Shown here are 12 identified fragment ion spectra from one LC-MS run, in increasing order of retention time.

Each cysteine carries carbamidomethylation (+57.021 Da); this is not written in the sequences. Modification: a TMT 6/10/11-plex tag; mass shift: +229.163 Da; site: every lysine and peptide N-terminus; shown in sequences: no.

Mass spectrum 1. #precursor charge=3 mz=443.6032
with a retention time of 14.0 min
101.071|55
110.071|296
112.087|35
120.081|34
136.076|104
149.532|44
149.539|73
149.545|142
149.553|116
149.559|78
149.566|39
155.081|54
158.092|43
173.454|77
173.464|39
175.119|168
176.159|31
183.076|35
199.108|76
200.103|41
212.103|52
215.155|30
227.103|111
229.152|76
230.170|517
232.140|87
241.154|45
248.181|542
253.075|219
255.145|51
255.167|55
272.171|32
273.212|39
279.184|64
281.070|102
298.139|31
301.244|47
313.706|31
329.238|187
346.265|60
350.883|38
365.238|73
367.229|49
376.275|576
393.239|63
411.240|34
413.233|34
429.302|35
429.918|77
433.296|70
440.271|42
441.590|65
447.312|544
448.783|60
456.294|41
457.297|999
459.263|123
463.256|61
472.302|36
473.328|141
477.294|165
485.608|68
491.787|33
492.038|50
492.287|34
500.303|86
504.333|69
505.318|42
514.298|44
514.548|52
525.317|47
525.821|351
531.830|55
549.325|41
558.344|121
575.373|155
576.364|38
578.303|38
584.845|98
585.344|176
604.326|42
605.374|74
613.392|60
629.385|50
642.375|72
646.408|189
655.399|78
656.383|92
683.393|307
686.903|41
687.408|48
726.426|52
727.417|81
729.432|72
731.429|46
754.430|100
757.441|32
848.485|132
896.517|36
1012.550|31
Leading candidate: VQPEAQAK
Assignment confidence: near certain, 99%
Mods: only the fixed ones | Error: +0.9 ppm | Share of listed intensity explained: 39% | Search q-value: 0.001 | Protein match: Proteasome activator complex subunit 1 (PSME1, Q06323) | Protein positions: 6-13 | Observed mass: 1327.788 Da
Fragment annotation:
- imm Q, 101.07
- whole tag, 230.17
- internal PEA, 298.14
- a1, 301.24
- b1, 329.24
- y1, 376.28
- a2, 429.30
- b2-NH3, 440.27
- y2, 447.31
- b2, 457.30
- y3-NH3, 558.34
- y3, 575.37
- y4-NH3, 629.39
- y4, 646.41
- a4, 655.40
- b4, 683.39
- b5, 754.43
- y5-H2O, 757.44

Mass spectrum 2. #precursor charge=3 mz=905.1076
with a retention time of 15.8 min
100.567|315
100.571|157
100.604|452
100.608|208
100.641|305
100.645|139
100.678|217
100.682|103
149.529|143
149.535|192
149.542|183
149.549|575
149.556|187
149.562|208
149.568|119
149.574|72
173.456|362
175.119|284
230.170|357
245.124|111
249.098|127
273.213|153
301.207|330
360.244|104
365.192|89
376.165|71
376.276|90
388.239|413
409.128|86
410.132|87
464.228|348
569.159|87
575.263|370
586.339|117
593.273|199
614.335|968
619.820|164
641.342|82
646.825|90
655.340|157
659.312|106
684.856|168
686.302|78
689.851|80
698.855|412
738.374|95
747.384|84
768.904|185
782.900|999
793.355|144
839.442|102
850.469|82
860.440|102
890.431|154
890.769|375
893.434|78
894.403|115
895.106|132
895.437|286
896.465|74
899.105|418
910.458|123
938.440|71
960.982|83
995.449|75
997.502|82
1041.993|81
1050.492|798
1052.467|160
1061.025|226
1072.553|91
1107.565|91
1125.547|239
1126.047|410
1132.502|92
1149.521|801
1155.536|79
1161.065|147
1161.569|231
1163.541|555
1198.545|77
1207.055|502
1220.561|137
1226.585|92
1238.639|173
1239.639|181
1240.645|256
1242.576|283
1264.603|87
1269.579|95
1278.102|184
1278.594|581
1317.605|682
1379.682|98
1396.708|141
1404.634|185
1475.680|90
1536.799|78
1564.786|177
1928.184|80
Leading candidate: ASPEPQRENASPAPGTTAEEAMSR
Assignment confidence: near certain, 99%
Mods: only the fixed ones | Error: +1.2 ppm | Share of listed intensity explained: 63% | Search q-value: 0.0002 | Protein match: Large proline-rich protein BAG6 (BAG6, P46379) | Protein positions: 963-986 | Observed mass: 2712.301 Da
Fragment annotation:
- y1, 175.12
- whole tag, 230.17
- y2-NH3, 245.12
- a1, 273.21
- b1, 301.21
- a2, 360.24
- y3-NH3, 376.17
- b2, 388.24
- y4, 464.23
- y11^2+, 575.26
- a4, 586.34
- y5, 593.27
- b4, 614.34
- b9^2+, 619.82
- b10-NH3^2+, 646.83
- b10^2+, 655.34
- y13^2+, 659.31
- b11-H2O^2+, 689.85
- b11^2+, 698.86
- b12-H2O^2+, 738.37
- b12^2+, 747.38
- b13^2+, 782.90
- y7, 793.36
- b6, 839.44
- y8, 894.40
- p-H2O^3+, 899.11
- b16^2+, 910.46
- b17^2+, 960.98
- y9, 995.45
- y20^2+, 1050.49
- y10, 1052.47
- b19^2+, 1061.03
- b8-NH3, 1107.57
- b20^2+, 1125.55
- b20^2+ M+1, 1126.05
- y11-NH3, 1132.50
- y11, 1149.52
- b21^2+, 1161.07
- b21^2+ M+1, 1161.57
- y22^2+, 1163.54
- y23-NH3^2+, 1198.55
- y23^2+, 1207.06
- y12, 1220.56
- b22^2+, 1226.59
- b9, 1238.64
- b9 M+1, 1239.64
- b9 M+2, 1240.65
- y13, 1317.61
- b11-NH3, 1379.68
- b11, 1396.71
- y14, 1404.63
- y15, 1475.68
- a13, 1536.80
- b13, 1564.79

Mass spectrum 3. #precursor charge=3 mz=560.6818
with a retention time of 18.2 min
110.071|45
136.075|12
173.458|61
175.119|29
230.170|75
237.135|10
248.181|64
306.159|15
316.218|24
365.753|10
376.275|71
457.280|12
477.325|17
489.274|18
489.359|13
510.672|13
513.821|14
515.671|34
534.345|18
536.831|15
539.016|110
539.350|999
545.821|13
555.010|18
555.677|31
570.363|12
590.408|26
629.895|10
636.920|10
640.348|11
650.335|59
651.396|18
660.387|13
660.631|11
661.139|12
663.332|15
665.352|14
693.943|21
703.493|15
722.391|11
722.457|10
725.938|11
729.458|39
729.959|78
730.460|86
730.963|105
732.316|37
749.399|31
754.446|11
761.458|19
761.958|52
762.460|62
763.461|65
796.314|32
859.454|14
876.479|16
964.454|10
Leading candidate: NM[+15.9949]KEILTK
Assignment confidence: very likely, 90%
Mods: oxidation on M2 | Error: -1.5 ppm | Share of listed intensity explained: 48% | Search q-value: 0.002 | Protein match: Leucine zipper transcription factor-like protein 1 (LZTFL1, Q9NQ48) | Protein positions: 273-280 | Observed mass: 1679.024 Da
Fragment annotation:
- whole tag, 230.17
- a1, 316.22
- y1, 376.28
- y2, 477.33
- b4^2+, 489.27
- p-CH4SO^3+, 539.35
- b5^2+, 545.82
- p-NH3^3+, 555.01
- y3, 590.41
- y4, 703.49

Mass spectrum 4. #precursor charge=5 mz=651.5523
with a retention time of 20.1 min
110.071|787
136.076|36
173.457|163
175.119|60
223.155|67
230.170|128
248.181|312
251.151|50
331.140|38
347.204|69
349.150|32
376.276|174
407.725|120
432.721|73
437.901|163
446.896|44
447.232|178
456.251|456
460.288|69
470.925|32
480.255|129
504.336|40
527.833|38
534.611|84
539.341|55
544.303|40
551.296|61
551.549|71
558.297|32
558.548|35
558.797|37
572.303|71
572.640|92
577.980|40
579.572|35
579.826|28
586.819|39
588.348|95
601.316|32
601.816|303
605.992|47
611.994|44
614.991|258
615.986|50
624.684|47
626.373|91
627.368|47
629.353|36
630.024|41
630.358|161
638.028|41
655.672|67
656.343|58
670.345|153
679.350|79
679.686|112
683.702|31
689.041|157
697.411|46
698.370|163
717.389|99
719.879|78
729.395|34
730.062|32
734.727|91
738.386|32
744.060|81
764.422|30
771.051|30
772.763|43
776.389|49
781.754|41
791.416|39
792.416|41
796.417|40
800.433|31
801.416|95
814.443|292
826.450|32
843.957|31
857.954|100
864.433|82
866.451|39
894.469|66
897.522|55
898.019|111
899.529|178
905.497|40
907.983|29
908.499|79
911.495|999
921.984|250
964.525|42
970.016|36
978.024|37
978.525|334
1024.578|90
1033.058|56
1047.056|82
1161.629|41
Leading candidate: GCGPEKDHVYLQLHHLPPEQLATR
Assignment confidence: near certain, 99%
Mods: only the fixed ones | Error: +0.6 ppm | Share of listed intensity explained: 61% | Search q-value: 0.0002 | Protein match: Succinate dehydrogenase [ubiquinone] flavoprotein subunit, mitochondrial (SDHA, P31040) | Protein positions: 356-379 | Observed mass: 3252.725 Da
Fragment annotation:
- imm H, 110.07
- imm Y, 136.08
- y1, 175.12
- internal LH-CO, 223.16
- whole tag, 230.17
- internal LH, 251.15
- y3, 347.20
- y7^2+, 407.73
- b8^3+, 447.23
- y8^2+, 456.25
- y4, 460.29
- b9^3+, 480.26
- b10^3+, 534.61
- b6^2+, 544.30
- b11^3+, 572.30
- b11^3+ M+1, 572.64
- y5, 588.35
- b7^2+, 601.82
- b12^3+, 614.99
- b8^2+, 670.35
- b14^3+, 698.37
- y6, 717.39
- b9^2+, 719.88
- b15^3+, 744.06
- b16^3+, 781.75
- b10^2+, 801.42
- y7, 814.44
- b11^2+, 857.95
- y8-NH3, 894.47
- y15^2+, 908.50
- y8, 911.50
- b12^2+, 921.98
- b13-NH3^2+, 970.02
- b13^2+, 978.53
- y9, 1024.58
- b14^2+, 1047.06
- y10, 1161.63

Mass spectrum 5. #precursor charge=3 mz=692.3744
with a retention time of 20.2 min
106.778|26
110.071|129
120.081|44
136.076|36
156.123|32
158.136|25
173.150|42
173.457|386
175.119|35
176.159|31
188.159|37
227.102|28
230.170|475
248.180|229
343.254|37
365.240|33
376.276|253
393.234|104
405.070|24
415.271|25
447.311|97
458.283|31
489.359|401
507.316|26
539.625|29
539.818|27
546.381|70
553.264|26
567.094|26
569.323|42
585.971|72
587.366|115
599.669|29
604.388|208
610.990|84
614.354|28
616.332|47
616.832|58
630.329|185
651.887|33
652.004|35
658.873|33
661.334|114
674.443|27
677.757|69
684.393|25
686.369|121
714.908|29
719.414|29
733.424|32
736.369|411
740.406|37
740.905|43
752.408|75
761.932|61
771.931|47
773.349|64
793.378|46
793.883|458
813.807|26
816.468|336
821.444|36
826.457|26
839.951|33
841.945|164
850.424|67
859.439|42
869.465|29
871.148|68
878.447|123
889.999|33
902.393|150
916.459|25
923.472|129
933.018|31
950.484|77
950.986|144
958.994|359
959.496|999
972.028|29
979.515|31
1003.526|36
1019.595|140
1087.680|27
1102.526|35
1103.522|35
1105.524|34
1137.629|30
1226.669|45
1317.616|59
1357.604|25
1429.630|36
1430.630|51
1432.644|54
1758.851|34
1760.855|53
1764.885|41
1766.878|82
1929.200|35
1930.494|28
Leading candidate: YCGYEKPDDIK
Assignment confidence: near certain, 99%
Mods: only the fixed ones | Error: +0.0 ppm | Share of listed intensity explained: 41% | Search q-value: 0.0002 | Protein match: Bone morphogenetic protein 1 (BMP1, P13497) | Protein positions: 509-519 | Observed mass: 2074.101 Da
Fragment annotation:
- imm Y, 136.08
- whole tag, 230.17
- a1, 365.24
- y1, 376.28
- b1, 393.23
- y2, 489.36
- b2, 553.26
- y6^2+, 587.37
- y3, 604.39
- b6^2+, 630.33
- y7^2+, 651.89
- p-H2O^3+, 686.37
- y4, 719.41
- y8^2+, 733.42
- b8^2+, 736.37
- y9^2+, 761.93
- b4, 773.35
- b9^2+, 793.88
- y5, 816.47
- y10^2+, 841.95
- b10^2+, 850.42
- b5, 902.39

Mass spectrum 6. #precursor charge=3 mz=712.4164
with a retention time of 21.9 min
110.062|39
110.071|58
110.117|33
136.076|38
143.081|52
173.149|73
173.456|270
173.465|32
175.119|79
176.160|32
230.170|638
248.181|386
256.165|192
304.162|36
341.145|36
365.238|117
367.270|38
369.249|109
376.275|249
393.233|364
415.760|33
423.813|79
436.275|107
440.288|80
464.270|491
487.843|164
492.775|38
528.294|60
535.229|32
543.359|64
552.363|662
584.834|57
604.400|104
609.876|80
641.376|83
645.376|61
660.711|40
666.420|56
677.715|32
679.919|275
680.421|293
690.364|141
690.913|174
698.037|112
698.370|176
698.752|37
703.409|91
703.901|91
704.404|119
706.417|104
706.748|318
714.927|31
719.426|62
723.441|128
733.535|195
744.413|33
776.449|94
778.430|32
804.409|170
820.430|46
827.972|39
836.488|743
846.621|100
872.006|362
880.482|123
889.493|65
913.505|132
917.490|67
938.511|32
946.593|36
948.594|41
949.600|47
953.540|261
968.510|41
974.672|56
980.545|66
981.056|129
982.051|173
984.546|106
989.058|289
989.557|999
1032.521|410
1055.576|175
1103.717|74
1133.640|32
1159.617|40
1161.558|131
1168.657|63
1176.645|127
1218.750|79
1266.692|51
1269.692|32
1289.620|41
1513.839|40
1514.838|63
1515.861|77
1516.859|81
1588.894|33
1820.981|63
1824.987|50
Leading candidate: YAPENLDEQIKK
Assignment confidence: near certain, 99%
Mods: only the fixed ones | Error: +1.5 ppm | Share of listed intensity explained: 46% | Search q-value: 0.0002 | Protein match: Complex I assembly factor ACAD9, mitochondrial (ACAD9, Q9H845) | Protein positions: 589-600 | Observed mass: 2134.227 Da
Fragment annotation:
- imm Y, 136.08
- whole tag, 230.17
- internal PEN, 341.15
- a1, 365.24
- y2^2+, 367.27
- y1, 376.28
- b1, 393.23
- y3^2+, 423.81
- a2, 436.28
- b2, 464.27
- y4^2+, 487.84
- y5-H2O^2+, 543.36
- y5^2+, 552.36
- y6^2+, 609.88
- y7^2+, 666.42
- b4, 690.36
- p-H2O^3+, 706.42
- y8-NH3^2+, 714.93
- y8^2+, 723.44
- y2, 733.54
- b5, 804.41
- y10-NH3^2+, 827.97
- y10^2+, 836.49
- y3, 846.62
- y11^2+, 872.01
- b11^2+, 880.48
- a6, 889.49
- b6, 917.49
- y4, 974.67
- b7, 1032.52
- y5, 1103.72
- b8, 1161.56
- y6, 1218.75
- b9, 1289.62

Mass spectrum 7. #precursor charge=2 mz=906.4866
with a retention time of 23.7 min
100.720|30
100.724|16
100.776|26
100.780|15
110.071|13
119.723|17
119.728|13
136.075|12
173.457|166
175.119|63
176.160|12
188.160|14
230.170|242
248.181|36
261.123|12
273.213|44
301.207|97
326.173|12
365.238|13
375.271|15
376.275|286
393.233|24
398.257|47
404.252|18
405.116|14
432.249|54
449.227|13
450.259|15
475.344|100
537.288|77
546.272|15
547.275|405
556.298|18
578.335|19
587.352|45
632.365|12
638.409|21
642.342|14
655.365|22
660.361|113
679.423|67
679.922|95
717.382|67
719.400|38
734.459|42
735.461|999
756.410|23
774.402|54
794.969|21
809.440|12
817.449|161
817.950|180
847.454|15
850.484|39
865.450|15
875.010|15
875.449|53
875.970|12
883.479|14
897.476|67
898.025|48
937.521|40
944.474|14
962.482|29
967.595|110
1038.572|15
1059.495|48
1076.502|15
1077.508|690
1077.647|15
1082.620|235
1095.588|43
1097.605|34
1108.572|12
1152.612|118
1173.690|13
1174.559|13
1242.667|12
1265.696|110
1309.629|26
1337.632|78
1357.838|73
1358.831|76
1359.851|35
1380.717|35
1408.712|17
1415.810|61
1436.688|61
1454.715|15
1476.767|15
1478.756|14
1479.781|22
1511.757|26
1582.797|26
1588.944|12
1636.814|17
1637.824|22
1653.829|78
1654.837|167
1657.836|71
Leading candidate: AMDIGGTSDPYVK
Assignment confidence: near certain, 99%
Mods: only the fixed ones | Error: +2.5 ppm | Share of listed intensity explained: 60% | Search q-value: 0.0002 | Protein match: Synaptotagmin-7 (SYT7, O43581) | Protein positions: 295-307 | Observed mass: 1810.959 Da
Fragment annotation:
- imm Y, 136.08
- whole tag, 230.17
- internal PY, 261.12
- a1, 273.21
- b1, 301.21
- y1, 376.28
- a2, 404.25
- b2, 432.25
- y2, 475.34
- b3, 547.28
- a4, 632.37
- y3, 638.41
- b4-H2O, 642.34
- b4, 660.36
- b5, 717.38
- y4, 735.46
- b6, 774.40
- a7, 847.45
- y5, 850.48
- b7, 875.45
- p-H2O^2+, 897.48
- y6, 937.52
- b8-H2O, 944.47
- b8, 962.48
- y7, 1038.57
- b9-H2O, 1059.50
- b9, 1077.51
- y8, 1095.59
- y9, 1152.61
- b10, 1174.56
- y10, 1265.70
- a11, 1309.63
- b11, 1337.63
- y11, 1380.72
- b12, 1436.69
- y12, 1511.76

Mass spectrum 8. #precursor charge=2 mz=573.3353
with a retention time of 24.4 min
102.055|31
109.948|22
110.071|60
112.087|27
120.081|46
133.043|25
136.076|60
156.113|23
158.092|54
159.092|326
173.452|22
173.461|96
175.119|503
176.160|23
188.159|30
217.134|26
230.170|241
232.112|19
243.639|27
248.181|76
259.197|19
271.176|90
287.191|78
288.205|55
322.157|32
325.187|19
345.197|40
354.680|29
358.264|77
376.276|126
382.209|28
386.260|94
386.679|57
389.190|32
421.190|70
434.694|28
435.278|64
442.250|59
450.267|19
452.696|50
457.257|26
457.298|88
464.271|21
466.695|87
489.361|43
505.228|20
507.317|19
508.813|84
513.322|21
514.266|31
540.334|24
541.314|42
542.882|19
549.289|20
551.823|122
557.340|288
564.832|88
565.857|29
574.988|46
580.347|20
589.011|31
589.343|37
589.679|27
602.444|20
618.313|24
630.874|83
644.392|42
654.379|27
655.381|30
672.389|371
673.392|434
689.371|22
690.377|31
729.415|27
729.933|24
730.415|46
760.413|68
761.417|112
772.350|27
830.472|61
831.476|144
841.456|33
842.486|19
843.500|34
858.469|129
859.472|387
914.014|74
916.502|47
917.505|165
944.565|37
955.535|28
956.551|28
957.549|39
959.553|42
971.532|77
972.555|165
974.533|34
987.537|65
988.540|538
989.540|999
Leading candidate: GVATNWLR
Assignment confidence: near certain, 99%
Mods: only the fixed ones | Error: +0.4 ppm | Share of listed intensity explained: 35% | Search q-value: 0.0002 | Protein match: NADPH--cytochrome P450 reductase (POR, P16435) | Protein positions: 488-495 | Observed mass: 1144.656 Da
Fragment annotation:
- imm R-NH3, 112.09
- y1-NH3, 158.09
- imm W, 159.09
- y1, 175.12
- whole tag, 230.17
- a1, 259.20
- y2-NH3, 271.18
- b1, 287.19
- y2, 288.21
- y5^2+, 345.20
- a2, 358.26
- b2, 386.26
- y3-NH3, 457.26
- b3, 457.30
- b4-H2O, 540.33
- p-NH3^2+, 564.83
- a5, 644.39
- b5-H2O, 654.38
- b5, 672.39
- y5, 689.37
- y6, 760.41
- a6, 830.47
- b6-NH3, 841.46
- b6, 858.47
- y7, 859.47

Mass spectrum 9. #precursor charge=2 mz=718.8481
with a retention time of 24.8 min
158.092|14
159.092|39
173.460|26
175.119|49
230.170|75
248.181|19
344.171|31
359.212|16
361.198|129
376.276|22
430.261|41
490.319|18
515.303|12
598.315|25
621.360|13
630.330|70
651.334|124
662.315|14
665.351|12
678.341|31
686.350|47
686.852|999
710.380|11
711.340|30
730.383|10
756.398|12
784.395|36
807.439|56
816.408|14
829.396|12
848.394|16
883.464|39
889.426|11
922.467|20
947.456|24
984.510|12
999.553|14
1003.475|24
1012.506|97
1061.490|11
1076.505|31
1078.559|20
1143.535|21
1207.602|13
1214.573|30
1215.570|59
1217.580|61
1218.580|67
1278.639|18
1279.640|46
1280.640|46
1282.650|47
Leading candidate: GM[+15.9949]NNWVEWR
Assignment confidence: very likely, 90%
Mods: oxidation on M2 | Error: -3.7 ppm | Share of listed intensity explained: 60% | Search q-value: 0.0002 | Protein match: Lysozyme-like protein 6 (LYZL6, O75951) | Protein positions: 122-130 | Observed mass: 1435.682 Da
Fragment annotation:
- y1-NH3, 158.09
- imm W, 159.09
- y1, 175.12
- whole tag, 230.17
- y2-NH3, 344.17
- y2, 361.20
- b4-CH4SO, 598.32
- b4, 662.32
- p-CH4SO^2+, 686.85
- b5-CH4SO, 784.40
- b5, 848.39
- b6-CH4SO, 883.46
- y6, 889.43
- b6, 947.46
- y7, 1003.48
- b7-CH4SO, 1012.51
- b7, 1076.51
Probably co-isolated: EGVDWMNK/2 at m/z 718.88, with y1 376.28, y2 490.32, b3 515.30, y3 621.36, b4 630.33, y4 807.44, b5 816.41, y5 922.47, b7 1061.49, y7 1078.56

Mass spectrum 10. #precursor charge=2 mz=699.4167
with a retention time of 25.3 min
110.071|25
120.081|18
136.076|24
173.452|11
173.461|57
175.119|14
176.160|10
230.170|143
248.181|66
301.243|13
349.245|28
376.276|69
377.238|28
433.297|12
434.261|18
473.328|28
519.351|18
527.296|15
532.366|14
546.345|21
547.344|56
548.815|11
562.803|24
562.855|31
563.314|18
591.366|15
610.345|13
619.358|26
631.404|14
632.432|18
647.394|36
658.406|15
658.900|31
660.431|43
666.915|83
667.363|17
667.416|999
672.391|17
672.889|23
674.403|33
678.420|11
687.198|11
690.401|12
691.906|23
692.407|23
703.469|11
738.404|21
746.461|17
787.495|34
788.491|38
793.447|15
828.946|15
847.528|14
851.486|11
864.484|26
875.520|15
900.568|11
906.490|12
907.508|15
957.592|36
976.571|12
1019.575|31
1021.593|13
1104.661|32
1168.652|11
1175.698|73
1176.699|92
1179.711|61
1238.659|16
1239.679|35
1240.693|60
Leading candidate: FGLIQSM[+15.9949]K
Assignment confidence: very likely, 90%
Mods: oxidation on M7 | Error: +2.5 ppm | Share of listed intensity explained: 57% | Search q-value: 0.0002 | Protein match: IST1 homolog (IST1, P53990) | Protein positions: 83-90 | Observed mass: 1396.819 Da
Fragment annotation:
- imm F, 120.08
- whole tag, 230.17
- a1, 349.25
- y1, 376.28
- b1, 377.24
- b2, 434.26
- a3, 519.35
- y3-CH4SO, 546.35
- b3, 547.34
- y3, 610.35
- a4, 632.43
- b4, 660.43
- p-CH4SO^2+, 667.42
- y4-CH4SO, 674.40
- p-H2O^2+, 690.40
- y4, 738.40
- b5, 788.49
- a6, 847.53
- y5, 851.49
- b6, 875.52
- y6-CH4SO, 900.57
- y7-CH4SO, 957.59
- y7, 1021.59

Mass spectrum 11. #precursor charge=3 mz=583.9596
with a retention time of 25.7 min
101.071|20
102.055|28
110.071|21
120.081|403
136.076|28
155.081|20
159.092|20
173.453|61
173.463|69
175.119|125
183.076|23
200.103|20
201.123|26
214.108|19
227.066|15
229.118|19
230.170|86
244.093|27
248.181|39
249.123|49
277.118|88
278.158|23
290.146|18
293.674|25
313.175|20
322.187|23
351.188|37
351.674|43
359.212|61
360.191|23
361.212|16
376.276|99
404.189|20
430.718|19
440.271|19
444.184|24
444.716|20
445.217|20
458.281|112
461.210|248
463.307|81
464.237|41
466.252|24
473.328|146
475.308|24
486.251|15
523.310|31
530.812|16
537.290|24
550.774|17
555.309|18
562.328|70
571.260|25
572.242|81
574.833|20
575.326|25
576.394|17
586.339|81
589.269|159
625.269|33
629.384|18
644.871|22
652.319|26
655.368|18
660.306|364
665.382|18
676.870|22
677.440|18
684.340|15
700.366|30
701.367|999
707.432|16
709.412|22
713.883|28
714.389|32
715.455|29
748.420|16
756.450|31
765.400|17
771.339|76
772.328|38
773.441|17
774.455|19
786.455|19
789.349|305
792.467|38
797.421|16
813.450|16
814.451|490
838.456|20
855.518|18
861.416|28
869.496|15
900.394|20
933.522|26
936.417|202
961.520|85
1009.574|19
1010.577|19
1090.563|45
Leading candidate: EVQDLFEAQGNDR
Assignment confidence: near certain, 99%
Mods: only the fixed ones | Error: +2.1 ppm | Share of listed intensity explained: 70% | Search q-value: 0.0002 | Protein match: Protein unc-45 homolog A (UNC45A, Q9H3U1) | Protein positions: 807-819 | Observed mass: 1748.857 Da
Fragment annotation:
- imm Q, 101.07
- imm E, 102.06
- imm F, 120.08
- y1, 175.12
- internal AQ, 200.10
- internal DL-CO, 201.12
- internal DL, 229.12
- whole tag, 230.17
- internal QD, 244.09
- internal FE-CO, 249.12
- internal FE, 277.12
- y2, 290.15
- b1, 359.21
- y3, 404.19
- b2-H2O, 440.27
- y4-NH3, 444.18
- b2, 458.28
- y4, 461.21
- y5-H2O, 571.26
- y5-NH3, 572.24
- b3, 586.34
- y5, 589.27
- y6, 660.31
- b4-NH3, 684.34
- b4, 701.37
- y7-H2O, 771.34
- y7-NH3, 772.33
- a5, 786.46
- y7, 789.35
- b5-NH3, 797.42
- b5, 814.45
- a6, 933.52
- y8, 936.42
- b6, 961.52
- b7, 1090.56

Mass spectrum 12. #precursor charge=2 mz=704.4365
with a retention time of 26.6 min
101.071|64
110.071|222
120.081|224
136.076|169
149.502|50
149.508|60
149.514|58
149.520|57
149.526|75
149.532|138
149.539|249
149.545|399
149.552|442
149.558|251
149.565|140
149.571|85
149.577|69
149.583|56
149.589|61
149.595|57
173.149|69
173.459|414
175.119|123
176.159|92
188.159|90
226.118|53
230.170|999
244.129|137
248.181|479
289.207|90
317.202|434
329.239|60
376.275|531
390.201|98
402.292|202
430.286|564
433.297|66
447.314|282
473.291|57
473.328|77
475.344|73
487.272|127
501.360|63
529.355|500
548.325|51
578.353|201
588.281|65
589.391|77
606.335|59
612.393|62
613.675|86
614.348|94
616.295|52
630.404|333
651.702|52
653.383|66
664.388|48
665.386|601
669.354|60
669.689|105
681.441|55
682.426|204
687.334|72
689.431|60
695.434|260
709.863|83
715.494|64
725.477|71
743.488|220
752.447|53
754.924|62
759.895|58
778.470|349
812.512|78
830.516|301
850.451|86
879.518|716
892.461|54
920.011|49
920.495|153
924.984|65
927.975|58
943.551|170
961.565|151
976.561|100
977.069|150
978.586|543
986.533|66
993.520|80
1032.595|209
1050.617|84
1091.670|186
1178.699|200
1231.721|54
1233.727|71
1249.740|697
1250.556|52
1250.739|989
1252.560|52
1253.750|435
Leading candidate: SIVTLSMAK
Assignment confidence: near certain, 99%
Mods: only the fixed ones | Error: +0.8 ppm | Share of listed intensity explained: 45% | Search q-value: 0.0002 | Protein match: HEAT repeat-containing protein 5B (HEATR5B, Q9P2D3) | Protein positions: 1814-1822 | Observed mass: 1406.858 Da
Fragment annotation:
- whole tag, 230.17
- a1, 289.21
- b1, 317.20
- y1, 376.28
- a2, 402.29
- b2, 430.29
- y2, 447.31
- a3, 501.36
- b3, 529.36
- y3, 578.35
- b4-H2O, 612.39
- b4, 630.40
- y4, 665.39
- p-H2O^2+, 695.43
- a5, 715.49
- b5-H2O, 725.48
- b5, 743.49
- y5, 778.47
- b6-H2O, 812.51
- b6, 830.52
- y6, 879.52
- b7-H2O, 943.55
- b7, 961.57
- y7, 978.59
- b8, 1032.60
- y8, 1091.67

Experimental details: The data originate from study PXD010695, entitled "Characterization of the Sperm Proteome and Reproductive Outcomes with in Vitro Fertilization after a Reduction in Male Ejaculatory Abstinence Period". The sample derives from Homo sapiens. The study asks why semen from a short ejaculatory abstinence gives better sperm quality and IVF outcomes. Normal men gave a semen sample after 3–7 days of abstinence and a second one after 1–3 hours, and sperm proteomes and protein lysine modifications were compared between the two abstinence periods. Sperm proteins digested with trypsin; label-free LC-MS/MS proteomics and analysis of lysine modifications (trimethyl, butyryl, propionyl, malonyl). The digestion used trypsin. The peptide ions were fragmented by HCD; the mass spectrometer was Orbitrap Fusion.